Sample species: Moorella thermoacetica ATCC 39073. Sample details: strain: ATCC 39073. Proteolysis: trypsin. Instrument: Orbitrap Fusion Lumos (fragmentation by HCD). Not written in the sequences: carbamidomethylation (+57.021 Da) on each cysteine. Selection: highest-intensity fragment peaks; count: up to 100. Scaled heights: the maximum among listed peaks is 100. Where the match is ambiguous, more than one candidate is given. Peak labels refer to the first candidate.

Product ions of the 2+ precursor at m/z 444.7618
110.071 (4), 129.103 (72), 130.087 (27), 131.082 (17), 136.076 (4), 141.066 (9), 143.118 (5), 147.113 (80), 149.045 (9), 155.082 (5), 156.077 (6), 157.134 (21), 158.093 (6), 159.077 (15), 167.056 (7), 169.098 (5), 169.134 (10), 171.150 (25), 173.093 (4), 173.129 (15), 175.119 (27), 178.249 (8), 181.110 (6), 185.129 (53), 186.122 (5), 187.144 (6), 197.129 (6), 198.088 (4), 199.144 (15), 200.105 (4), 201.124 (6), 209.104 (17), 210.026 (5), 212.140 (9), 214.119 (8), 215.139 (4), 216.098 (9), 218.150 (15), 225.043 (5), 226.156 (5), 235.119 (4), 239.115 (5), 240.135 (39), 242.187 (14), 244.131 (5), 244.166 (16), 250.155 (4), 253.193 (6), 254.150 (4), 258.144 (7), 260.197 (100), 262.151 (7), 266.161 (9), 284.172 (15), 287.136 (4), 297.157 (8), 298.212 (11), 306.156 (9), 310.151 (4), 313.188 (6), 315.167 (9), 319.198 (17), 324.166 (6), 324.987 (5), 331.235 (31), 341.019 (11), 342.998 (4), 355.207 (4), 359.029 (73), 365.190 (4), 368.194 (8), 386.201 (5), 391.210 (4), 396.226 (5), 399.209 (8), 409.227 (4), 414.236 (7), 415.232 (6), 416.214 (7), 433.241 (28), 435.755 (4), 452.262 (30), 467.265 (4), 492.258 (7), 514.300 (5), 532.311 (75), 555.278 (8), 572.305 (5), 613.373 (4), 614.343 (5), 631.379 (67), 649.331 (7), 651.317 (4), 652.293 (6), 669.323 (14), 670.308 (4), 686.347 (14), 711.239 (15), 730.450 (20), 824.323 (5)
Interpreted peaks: [(129.103, "y1-H2O"), (130.087, "y1-NH3"), (131.082, "a2"), (141.066, "b2-H2O"), (147.113, "y1"), (159.077, "b2"), (201.124, "y2-NH3"), (218.150, "y2"), (240.135, "b3-H2O"), (258.144, "b3"), (287.136, "NTA internal"), (297.157, "VNT-H2O internal"), (298.212, "VVV internal"), (313.188, "VVN internal"), (315.167, "VNT internal"), (319.198, "y3"), (386.201, "VNTA internal"), (414.236, "VVNT internal"), (415.232, "y4-H2O"), (416.214, "y4-NH3"), (433.241, "y4"), (435.755, "prec-H2O^2"), (514.300, "y5-H2O"), (532.311, "y5"), (613.373, "y6-H2O"), (631.379, "y6"), (730.450, "y7")]
Interpretation: GTVVVNTAK
Match confidence: near certain, 99%
Mods: none | Formula: C38H69N11O13 | Monoisotopic mass: 887.5076 Da | Mass error: +1.6 ppm | Intensity explained: 41% | Bond coverage: 7 of 8 | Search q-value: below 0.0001 | Neutral mass: 887.509 Da | Order not shown by the fragments: G1-T2
Another precursor seems to contribute: KDTLNNPVPAHK [z=3] - b2 244.131, y2 284.172, y3 355.207, y4 452.262, b5 572.305, b6 686.347